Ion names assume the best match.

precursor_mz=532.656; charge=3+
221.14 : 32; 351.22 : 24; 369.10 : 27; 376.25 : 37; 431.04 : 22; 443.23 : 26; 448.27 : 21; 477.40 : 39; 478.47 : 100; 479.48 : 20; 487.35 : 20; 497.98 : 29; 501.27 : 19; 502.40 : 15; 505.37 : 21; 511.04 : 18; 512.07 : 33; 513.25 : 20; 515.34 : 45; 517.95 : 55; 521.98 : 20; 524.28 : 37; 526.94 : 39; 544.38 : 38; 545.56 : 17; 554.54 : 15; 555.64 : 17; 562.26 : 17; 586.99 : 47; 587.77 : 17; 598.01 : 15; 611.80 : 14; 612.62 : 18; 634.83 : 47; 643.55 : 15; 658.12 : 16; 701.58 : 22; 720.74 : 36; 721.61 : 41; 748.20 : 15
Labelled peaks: nothing assigned
Putative peptide: no confident match

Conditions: Sampled organism(s): Mus musculus. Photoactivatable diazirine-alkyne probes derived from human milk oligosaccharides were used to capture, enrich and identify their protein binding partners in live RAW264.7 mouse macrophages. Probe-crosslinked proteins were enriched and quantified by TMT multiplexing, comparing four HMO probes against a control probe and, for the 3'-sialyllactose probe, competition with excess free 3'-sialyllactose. The sample: strain: RAW 264.7; material: macrophage cells; extract: streptavidin enrichment of probe-crosslinked proteins. Enzyme: trypsin. Fragmented by CID. MS2 resolution: low (0.5 m/z tolerance).